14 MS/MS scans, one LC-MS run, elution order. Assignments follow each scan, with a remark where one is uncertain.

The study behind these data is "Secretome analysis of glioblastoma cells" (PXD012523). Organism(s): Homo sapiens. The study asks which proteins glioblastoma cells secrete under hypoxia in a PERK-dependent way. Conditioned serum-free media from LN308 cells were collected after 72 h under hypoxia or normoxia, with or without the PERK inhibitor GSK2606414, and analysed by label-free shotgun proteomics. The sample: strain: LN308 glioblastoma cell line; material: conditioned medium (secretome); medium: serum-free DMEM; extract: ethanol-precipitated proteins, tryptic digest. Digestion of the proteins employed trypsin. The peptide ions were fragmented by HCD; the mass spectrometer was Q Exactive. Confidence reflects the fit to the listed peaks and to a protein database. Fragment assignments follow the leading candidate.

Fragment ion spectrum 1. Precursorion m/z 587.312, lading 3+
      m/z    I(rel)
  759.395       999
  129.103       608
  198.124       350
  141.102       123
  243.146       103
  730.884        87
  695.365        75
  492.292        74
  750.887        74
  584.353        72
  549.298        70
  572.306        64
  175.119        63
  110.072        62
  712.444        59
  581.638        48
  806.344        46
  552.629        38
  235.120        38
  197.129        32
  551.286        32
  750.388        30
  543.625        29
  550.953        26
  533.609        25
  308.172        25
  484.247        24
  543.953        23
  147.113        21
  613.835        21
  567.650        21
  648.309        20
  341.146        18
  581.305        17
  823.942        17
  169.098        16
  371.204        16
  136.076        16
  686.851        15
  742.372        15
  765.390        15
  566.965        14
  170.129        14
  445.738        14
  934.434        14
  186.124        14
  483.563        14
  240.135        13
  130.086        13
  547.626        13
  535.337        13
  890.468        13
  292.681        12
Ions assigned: imm. Y at 136.08, int(PA-CO) at 141.10, int(PA) at 169.10, y1 at 175.12, int(KG) at 186.12, b2 at 243.15, y5^2 at 292.68, b4 at 371.20, y8^2 at 492.29, y14^3 at 549.30, parent-H2O^3 at 581.31, parent-NH3^3 at 581.64, y5 at 584.35, y10^2 at 613.84, y11-NH3^2 at 686.85, y11^2 at 695.37, y6 at 712.44, y12^2 at 730.88, y13-H2O^2 at 750.39, y13-NH3^2 at 750.89, y13^2 at 759.40
Sequence: (cam)-GKGAYQDRDKPAQIR (prob. 35%); alternatively GK(cam)GAYQDRDKPAQIR (prob. 30%); alternatively something unlisted (prob. 35%)

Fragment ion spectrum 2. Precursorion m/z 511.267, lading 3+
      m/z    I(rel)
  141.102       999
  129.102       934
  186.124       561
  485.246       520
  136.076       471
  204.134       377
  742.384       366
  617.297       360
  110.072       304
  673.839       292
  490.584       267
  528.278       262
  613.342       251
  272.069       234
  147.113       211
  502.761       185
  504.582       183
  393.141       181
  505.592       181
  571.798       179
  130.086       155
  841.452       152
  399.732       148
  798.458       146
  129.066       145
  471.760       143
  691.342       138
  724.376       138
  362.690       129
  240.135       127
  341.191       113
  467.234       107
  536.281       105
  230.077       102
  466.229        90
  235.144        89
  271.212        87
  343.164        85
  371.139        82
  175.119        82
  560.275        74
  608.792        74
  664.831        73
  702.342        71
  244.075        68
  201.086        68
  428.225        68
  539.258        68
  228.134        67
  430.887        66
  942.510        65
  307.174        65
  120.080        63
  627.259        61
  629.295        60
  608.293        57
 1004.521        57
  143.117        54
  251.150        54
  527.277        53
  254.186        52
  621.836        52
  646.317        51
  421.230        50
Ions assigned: imm. H at 110.07, y1-H2O at 129.10, y1-NH3 at 130.09, imm. Y at 136.08, b2-H2O^2 at 141.10, y1 at 147.11, b1 at 186.12, y2 at 204.13, int(IN) at 228.13, int(ND) at 230.08, a2 at 271.21, y6^2 at 307.17, y3 at 341.19, int(IND) at 343.16, y7-H2O^2 at 362.69, int(NDY) at 393.14, y8^2 at 421.23, y4 at 428.23, y5-H2O at 467.23, y5 at 485.25, y9^2 at 502.76, parent-NH3^3 at 505.59, b4 at 528.28, y10^2 at 560.28, y11-H2O^2 at 608.29, y11-H2O^2 isotope at 608.79, y6 at 613.34, y11^2 at 617.30, b11^2 at 664.83, y12^2 at 673.84, b5 at 691.34, y7-H2O at 724.38, y7 at 742.38, y8 at 841.45, y9 at 1004.52
Sequence: (cam)-KINDYVEKGSHGK (prob. 80%); alternatively K(cam)INDYVEKGSHGK (prob. 10%)

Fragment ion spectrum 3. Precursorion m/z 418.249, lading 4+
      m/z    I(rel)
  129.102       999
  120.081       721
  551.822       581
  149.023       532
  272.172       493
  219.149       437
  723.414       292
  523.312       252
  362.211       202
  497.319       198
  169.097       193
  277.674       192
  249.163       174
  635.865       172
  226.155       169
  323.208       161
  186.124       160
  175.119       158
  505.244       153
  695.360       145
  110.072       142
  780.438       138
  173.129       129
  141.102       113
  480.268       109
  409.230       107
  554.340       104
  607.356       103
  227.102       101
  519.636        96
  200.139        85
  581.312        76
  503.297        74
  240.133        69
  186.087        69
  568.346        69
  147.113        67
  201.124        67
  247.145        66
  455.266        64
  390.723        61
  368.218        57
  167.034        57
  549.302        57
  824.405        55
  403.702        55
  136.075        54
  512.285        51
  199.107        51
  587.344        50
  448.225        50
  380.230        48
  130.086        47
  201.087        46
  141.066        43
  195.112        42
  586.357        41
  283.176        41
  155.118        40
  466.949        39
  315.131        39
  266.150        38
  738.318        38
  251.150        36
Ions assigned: a2 at 173.13, y1 at 175.12, b2 at 201.12, y4^2 at 249.16, int(PAP) at 266.15, y2 at 272.17, int(PKP) at 323.21, y6^2 at 362.21, y9^3 at 368.22, int(PPK(cam)) at 380.23, y4 at 497.32, y8^2 at 503.30, y14^3 at 519.64, int(PEPKP) at 549.30, y9^2 at 551.82, b6 at 568.35, b12^2 at 635.87, y6 at 723.41
Sequence: LSAKPAPPK(cam)PEPKPR (prob. 50%); alternatively LSAKPAPPKPEPK(cam)PR (prob. 10%); alternatively LSAKPAPPKPE(cam)PKPR (prob. 10%); alternatively something unlisted (prob. 30%)

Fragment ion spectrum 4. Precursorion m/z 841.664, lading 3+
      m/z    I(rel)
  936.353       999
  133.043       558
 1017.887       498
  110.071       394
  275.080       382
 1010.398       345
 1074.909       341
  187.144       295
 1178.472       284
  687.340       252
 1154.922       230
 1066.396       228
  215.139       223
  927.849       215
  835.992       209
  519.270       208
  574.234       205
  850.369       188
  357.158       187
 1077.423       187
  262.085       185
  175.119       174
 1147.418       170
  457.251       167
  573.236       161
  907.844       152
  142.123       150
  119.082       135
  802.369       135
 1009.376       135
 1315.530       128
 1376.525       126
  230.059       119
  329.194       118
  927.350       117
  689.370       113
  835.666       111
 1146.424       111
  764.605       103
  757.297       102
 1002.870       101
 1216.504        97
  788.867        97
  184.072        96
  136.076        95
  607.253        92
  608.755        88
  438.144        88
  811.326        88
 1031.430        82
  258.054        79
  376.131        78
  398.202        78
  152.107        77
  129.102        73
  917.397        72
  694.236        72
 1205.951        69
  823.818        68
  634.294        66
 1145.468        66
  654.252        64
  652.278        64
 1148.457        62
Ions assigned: imm. H at 110.07, imm. C(cam) at 133.04, y1 at 175.12, b2 at 275.08, a3 at 376.13, y4 at 519.27, b9^2 at 573.24, y9^2 at 574.23, b10^2 at 608.76, y5 at 634.29, y10^2 at 654.25, b12^2 at 757.30, y13^2 at 811.33, parent-H2O^3 at 835.67, parent-NH3^3 at 835.99, y7 at 850.37, b15-H2O^2 at 936.35, b16^2 at 1002.87, y8 at 1010.40, b8 at 1031.43, b9 at 1145.47, b10 at 1216.50, b11 at 1376.53
Sequence: (cam)-C(cam)GEVRNEENAC(cam)HC(cam)SEDC(cam)LAR (prob. 65%); alternatively something unlisted (prob. 35%)

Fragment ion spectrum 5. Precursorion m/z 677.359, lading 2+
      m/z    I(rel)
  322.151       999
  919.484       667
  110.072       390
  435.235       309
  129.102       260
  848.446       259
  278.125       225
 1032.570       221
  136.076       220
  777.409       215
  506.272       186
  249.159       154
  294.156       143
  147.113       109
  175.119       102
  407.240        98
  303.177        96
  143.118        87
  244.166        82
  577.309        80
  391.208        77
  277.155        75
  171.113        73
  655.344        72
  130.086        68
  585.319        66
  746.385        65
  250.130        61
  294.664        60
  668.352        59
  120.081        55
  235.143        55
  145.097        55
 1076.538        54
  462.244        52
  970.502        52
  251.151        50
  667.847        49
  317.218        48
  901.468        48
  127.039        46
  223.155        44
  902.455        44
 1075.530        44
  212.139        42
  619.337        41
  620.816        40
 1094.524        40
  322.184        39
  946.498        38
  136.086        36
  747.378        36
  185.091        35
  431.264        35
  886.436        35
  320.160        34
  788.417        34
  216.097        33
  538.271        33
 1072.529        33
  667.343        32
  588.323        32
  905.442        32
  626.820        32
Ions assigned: imm. H at 110.07, y1-H2O at 129.10, y1-NH3 at 130.09, int(GI-CO) at 143.12, y1 at 147.11, int(GI) at 171.11, b2 at 185.09, int(TN) at 216.10, int(HI-CO) at 223.16, int(HI) at 251.15, a3 at 294.16, y3 at 317.22, b3 at 322.15, int(HIA) at 322.18, a4 at 407.24, y4 at 431.26, b4 at 435.24, b5 at 506.27, b6 at 577.31, y12^2 at 585.32, y6 at 619.34, parent-H2O^2 at 668.35, y8 at 777.41, y9 at 848.45, y10-H2O at 901.47, y10-NH3 at 902.46, b10-H2O at 905.44, y10 at 919.48, y11 at 1032.57, b12 at 1094.52
Sequence: (+26)-TGHIAAGTSTNGIK (prob. 85%); alternatively something unlisted (prob. 15%)

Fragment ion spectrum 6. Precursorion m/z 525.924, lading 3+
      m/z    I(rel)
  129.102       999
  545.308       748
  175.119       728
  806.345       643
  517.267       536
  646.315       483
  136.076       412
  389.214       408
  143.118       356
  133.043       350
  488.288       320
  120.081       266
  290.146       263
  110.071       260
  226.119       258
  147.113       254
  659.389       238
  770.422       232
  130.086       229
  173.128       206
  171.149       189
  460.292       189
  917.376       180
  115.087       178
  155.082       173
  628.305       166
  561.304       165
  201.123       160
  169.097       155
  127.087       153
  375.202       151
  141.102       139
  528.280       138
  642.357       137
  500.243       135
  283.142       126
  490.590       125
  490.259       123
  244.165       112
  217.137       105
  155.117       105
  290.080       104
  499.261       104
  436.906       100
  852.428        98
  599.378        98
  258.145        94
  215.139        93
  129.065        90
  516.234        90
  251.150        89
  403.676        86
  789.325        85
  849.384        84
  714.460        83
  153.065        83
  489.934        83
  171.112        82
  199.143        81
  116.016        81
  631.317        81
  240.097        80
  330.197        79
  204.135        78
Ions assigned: int(GP-CO) at 127.09, imm. C(cam) at 133.04, imm. Y at 136.08, int(LG-CO) at 143.12, int(GP) at 155.08, b1 at 155.12, int(LG) at 171.11, y1 at 175.12, int(PQ) at 226.12, int(GPQ) at 283.14, int(C(cam)E) at 290.08, y2 at 290.15, b3 at 375.20, y3 at 389.21, y6^2 at 403.68, a4 at 460.29, b4 at 488.29, y4-H2O at 499.26, y4-NH3 at 500.24, y8^2 at 516.23, b5-NH3 at 528.28, b5 at 545.31, y5-H2O at 628.31, b6 at 642.36, y5 at 646.32, b7 at 770.42, y6-NH3 at 789.33, y6 at 806.35, y7-NH3 at 917.38
Sequence: (+26)-KGYLGPQC(cam)EQVDR (prob. 60%); alternatively something unlisted (prob. 40%)

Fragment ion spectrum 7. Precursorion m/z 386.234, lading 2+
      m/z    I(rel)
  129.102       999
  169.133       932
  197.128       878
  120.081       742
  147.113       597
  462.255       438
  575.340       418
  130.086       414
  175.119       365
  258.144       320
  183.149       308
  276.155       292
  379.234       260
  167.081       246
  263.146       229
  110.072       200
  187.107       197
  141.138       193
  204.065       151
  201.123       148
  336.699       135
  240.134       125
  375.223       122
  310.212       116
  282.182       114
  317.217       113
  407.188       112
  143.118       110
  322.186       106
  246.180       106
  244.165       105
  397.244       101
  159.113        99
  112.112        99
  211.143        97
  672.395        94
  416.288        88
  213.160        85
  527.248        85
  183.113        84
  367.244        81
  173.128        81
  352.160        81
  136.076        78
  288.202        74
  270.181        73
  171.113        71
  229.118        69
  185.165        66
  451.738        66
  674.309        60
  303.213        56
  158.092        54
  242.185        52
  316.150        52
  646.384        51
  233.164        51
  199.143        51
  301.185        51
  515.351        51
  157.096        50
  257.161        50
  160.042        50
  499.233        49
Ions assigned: none made
Sequence: none found

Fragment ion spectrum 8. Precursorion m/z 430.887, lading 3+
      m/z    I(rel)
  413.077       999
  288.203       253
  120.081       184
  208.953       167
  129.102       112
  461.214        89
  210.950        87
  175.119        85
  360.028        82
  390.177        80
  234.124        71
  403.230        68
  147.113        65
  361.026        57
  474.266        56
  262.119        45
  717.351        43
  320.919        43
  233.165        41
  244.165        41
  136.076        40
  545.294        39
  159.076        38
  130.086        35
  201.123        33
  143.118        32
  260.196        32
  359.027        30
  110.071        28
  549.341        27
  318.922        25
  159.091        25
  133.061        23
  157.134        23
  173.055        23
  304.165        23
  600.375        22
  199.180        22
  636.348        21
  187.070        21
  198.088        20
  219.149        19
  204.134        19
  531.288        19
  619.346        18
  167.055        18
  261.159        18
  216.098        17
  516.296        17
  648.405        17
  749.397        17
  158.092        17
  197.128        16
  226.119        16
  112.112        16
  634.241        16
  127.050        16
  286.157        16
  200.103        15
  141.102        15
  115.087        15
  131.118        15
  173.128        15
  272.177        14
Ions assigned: imm. F at 120.08, y1-NH3 at 158.09, y1 at 175.12, a2 at 234.12, b2 at 262.12, y2 at 288.20, b3 at 390.18, y3 at 403.23, b4 at 461.21, y4 at 474.27, y7 at 717.35
Sequence: (cam)-GFQALGDAADIR (prob. 75%); alternatively something unlisted (prob. 25%)

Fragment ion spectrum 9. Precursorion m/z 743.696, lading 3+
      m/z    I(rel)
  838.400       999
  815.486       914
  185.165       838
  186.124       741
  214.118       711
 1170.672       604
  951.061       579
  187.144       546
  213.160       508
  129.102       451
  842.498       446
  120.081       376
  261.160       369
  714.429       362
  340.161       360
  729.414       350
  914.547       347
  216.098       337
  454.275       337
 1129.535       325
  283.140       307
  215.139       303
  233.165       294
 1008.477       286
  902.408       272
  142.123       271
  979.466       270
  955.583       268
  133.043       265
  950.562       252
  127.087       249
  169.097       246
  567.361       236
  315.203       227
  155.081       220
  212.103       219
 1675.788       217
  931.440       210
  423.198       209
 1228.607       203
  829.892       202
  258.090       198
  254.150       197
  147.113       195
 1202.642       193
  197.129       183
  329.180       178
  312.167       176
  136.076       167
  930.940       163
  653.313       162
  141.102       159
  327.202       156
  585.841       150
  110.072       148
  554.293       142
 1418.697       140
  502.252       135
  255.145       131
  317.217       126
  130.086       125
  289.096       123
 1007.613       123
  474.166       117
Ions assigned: imm. H at 110.07, imm. F at 120.08, y1-H2O at 129.10, y1-NH3 at 130.09, imm. C(cam) at 133.04, y1 at 147.11, a2 at 187.14, b2-H2O at 197.13, int(GPG) at 212.10, b2 at 215.14, b3-H2O at 254.15, int(PGGA) at 283.14, int(QVT) at 329.18, y3 at 454.28, int(PC(cam)SE) at 474.17, b7 at 554.29, y4 at 567.36, y17^3 at 653.31, y5 at 714.43, y13-NH3^2 at 829.89, y13^2 at 838.40, y7 at 914.55, y16^2 at 930.94, y16^2 isotope at 931.44, y17^2 at 979.47, y9 at 1202.64, y11 at 1418.70, y13 at 1675.79
Sequence: ITGPGGAPC(cam)SEC(cam)QVTFIH(cam)LK (prob. 60%); alternatively something unlisted (prob. 40%)

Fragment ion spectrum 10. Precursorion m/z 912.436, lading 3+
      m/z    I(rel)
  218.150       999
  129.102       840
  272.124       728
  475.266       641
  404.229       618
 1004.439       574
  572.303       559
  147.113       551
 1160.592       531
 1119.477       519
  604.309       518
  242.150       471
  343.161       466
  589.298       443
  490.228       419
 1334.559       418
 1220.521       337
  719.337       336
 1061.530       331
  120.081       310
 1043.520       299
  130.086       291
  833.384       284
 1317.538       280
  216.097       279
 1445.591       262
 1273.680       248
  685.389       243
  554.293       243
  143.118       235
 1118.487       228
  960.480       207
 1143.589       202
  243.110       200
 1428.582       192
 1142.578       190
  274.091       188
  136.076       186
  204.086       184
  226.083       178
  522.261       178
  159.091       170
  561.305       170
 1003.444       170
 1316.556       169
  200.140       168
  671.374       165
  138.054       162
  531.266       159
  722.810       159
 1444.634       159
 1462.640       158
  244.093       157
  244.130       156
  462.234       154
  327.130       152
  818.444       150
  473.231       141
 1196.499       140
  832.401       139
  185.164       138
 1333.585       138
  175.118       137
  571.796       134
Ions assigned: imm. F at 120.08, y1-H2O at 129.10, y1-NH3 at 130.09, y1 at 147.11, imm. W at 159.09, y2-H2O at 200.14, int(NT) at 216.10, y2 at 218.15, int(IQ) at 242.15, int(QN) at 243.11, int(DQ) at 244.09, a3 at 244.13, b3 at 272.12, b4 at 343.16, y3 at 404.23, a5 at 462.23, y4 at 475.27, b5 at 490.23, b10-H2O^2 at 522.26, b10^2 at 531.27, a6 at 561.31, b11-H2O^2 at 571.80, b6 at 589.30, y5 at 604.31, y6 at 719.34, y13-H2O^2 at 722.81, y7 at 833.38, b9 at 960.48, y9 at 1004.44, b10-H2O at 1043.52, b10 at 1061.53, y10 at 1119.48, b11-H2O at 1142.58, b11-H2O isotope at 1143.59, b11 at 1160.59, y11 at 1220.52, b12 at 1273.68, y12-H2O at 1316.56, y12-NH3 at 1317.54, y12 at 1334.56, y13-NH3 at 1445.59
Sequence: GDVAFVKDQTVIQNTDGNNN(deam)EAWAK (prob. 90%)

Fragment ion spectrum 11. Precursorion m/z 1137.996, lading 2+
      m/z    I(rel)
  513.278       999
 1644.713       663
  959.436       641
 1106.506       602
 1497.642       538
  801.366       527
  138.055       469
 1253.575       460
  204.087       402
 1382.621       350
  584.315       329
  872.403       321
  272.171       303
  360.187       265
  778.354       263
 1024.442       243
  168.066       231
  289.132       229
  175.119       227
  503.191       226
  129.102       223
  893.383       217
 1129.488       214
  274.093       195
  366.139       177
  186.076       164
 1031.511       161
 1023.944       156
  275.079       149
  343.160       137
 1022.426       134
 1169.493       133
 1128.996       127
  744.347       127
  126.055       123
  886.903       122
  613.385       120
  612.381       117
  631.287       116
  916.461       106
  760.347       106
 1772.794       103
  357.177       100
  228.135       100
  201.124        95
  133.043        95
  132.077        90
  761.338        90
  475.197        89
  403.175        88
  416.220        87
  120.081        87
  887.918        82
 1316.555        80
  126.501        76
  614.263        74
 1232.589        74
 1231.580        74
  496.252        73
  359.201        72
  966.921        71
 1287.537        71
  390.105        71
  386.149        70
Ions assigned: imm. F at 120.08, imm. C(cam) at 133.04, y1 at 175.12, b2 at 228.14, y2 at 272.17, int(C(cam)K) at 289.13, b3 at 343.16, y3 at 359.20, int(GC(cam)AP) at 386.15, int(NN(deam)C(cam)) at 390.11, y4 at 416.22, a4 at 475.20, y5-NH3 at 496.25, b4 at 503.19, y5 at 513.28, y6 at 584.32, b5-NH3 at 614.26, b5 at 631.29, y7 at 744.35, b6-H2O at 760.35, b6 at 778.35, y8 at 801.37, y9 at 872.40, y16^2 at 886.90, b7 at 893.38, y10 at 959.44, y17^2 at 966.92, b8 at 1022.43, y18^2 at 1024.44, y11 at 1106.51, parent-H2O^2 at 1129.00, parent-NH3^2 at 1129.49, b9 at 1169.49, y12 at 1253.58, b10 at 1316.56, y13 at 1382.62, y14 at 1497.64, y15 at 1644.71, y16 at 1772.79
Sequence: INN(deam)C(cam)KFDEFFSAGC(cam)APGSPR (prob. 85%); alternatively IN(deam)NC(cam)KFDEFFSAGC(cam)APGSPR (prob. 15%)

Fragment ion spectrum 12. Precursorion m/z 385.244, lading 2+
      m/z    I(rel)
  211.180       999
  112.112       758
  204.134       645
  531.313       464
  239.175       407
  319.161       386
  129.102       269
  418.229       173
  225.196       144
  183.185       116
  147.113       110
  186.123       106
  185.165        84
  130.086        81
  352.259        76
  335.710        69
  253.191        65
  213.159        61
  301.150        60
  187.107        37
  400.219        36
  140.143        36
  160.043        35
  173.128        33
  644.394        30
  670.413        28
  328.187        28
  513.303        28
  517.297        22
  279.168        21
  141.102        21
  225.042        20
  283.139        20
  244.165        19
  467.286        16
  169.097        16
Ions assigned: y1-H2O at 129.10, y1-NH3 at 130.09, y1 at 147.11, int(LV-CO) at 185.17, y2-H2O at 186.12, y2-NH3 at 187.11, y2 at 204.13, a2 at 211.18, int(LV) at 213.16, b2 at 239.18, y3-H2O at 301.15, y3 at 319.16, int(LVD) at 328.19, b3 at 352.26, y4-H2O at 400.22, y4 at 418.23, y5-H2O at 513.30, y5 at 531.31, y6 at 644.39
Sequence: (+26)-VLLVDGK (prob. 80%); alternatively something unlisted (prob. 20%)

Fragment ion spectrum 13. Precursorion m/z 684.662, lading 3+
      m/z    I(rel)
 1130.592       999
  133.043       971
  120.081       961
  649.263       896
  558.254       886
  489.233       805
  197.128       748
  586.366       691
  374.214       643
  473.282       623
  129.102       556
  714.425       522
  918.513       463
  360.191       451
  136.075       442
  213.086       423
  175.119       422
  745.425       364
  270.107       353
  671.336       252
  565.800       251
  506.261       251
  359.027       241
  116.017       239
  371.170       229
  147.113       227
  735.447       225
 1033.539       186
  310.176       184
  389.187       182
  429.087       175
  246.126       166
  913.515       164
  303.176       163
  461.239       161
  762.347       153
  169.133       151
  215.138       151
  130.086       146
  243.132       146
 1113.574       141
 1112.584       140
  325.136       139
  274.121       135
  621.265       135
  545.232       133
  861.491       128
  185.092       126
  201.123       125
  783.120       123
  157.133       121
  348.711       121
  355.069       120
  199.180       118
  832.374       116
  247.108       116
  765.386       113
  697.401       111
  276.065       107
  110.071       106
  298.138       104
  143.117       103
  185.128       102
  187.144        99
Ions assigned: imm. F at 120.08, imm. C(cam) at 133.04, imm. Y at 136.08, a2 at 169.13, y1 at 175.12, int(PD-CO) at 185.09, b2 at 197.13, int(PD) at 213.09, int(C(cam)L-CO) at 246.13, int(PDG) at 270.11, int(C(cam)L) at 274.12, y2 at 303.18, b3 at 360.19, y3 at 374.21, a4 at 461.24, y4 at 473.28, b4 at 489.23, int(PDGFQ) at 545.23, y10^2 at 565.80, y5 at 586.37, a5 at 621.27, b5 at 649.26, y6-NH3 at 697.40, y6 at 714.43, b6 at 762.35, y7 at 861.49, y8 at 918.51, y9 at 1033.54, y10-H2O at 1112.58, y10-NH3 at 1113.57, y10 at 1130.59
Sequence: (+26)-IGYEC(cam)LC(cam)PDGFQLVAQR (prob. 90%)

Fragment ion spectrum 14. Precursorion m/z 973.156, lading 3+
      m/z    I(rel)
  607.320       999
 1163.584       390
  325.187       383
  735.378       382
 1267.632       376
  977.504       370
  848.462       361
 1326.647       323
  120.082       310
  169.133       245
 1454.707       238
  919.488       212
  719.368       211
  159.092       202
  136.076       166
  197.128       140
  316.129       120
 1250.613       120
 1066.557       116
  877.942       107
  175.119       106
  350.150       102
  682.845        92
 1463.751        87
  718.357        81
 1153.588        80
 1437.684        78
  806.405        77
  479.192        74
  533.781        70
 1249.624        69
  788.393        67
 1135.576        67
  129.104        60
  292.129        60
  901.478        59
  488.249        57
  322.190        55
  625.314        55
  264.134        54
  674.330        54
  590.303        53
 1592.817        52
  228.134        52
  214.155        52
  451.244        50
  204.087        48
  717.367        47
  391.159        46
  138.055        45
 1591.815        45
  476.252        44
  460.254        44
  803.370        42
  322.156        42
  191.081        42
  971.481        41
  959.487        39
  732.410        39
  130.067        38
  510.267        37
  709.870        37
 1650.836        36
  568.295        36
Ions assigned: none made
Sequence: no confident match